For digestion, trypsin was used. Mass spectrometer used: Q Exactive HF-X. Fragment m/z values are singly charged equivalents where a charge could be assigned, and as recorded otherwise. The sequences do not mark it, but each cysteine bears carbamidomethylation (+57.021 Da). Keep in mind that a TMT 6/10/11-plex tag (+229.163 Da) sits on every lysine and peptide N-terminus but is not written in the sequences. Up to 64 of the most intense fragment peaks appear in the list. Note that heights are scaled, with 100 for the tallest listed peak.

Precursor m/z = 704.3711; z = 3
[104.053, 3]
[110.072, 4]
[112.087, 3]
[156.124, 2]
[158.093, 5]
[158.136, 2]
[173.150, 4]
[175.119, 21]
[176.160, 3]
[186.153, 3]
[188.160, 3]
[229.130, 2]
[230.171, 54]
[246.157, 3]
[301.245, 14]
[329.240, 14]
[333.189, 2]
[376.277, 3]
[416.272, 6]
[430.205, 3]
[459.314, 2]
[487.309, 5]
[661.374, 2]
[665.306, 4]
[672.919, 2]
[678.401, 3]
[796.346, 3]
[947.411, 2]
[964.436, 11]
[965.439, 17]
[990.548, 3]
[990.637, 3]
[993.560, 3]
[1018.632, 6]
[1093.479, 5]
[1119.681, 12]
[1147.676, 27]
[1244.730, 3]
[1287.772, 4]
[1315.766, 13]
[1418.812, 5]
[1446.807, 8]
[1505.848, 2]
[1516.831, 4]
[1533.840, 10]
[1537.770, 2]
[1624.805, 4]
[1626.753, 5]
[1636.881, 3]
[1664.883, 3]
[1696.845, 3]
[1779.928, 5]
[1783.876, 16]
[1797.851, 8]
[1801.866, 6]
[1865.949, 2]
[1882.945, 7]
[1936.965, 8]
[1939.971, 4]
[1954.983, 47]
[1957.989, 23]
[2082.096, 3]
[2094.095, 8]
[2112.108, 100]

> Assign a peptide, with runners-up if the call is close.
VSASSKEPAMSMNSAR
Reliability: 0.99

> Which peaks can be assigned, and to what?
y1 = 175.119 | y2 = 246.157 | y3 = 333.189 | y6 = 665.306 | y7 = 796.346 | y9 = 964.436 | y10 = 1093.479 | y12 = 1537.770 | y13 = 1624.805 | b1 = 329.240 | b2 = 416.272 | b3 = 487.309 | b5 = 661.374 | b6 = 1018.632 | b7 = 1147.676 | b8 = 1244.730 | b9 = 1315.766 | b10 = 1446.807 | b11 = 1533.840 | b12 = 1664.883 | b14 = 1865.949 | y1-NH3 = 158.093 | y2-NH3 = 229.130 | y4-NH3 = 430.205 | y9-NH3 = 947.411 | a1 = 301.245 | a3 = 459.314 | a6 = 990.637 | a7 = 1119.681 | a9 = 1287.772 | a10 = 1418.812 | a11 = 1505.848 | a12 = 1636.881 | immonium M = 104.053 | immonium R-NH3 = 112.087 | cleaved tag = 230.171

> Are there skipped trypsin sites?
Count: 1. Location: after K6.

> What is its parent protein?
WD repeat and HMG-box DNA-binding protein 1 (WDHD1, O75717), residues 916 to 931.

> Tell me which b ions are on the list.
b1, b2, b3, b5, b6, b7, b8, b9, b10, b11, b12 and b14.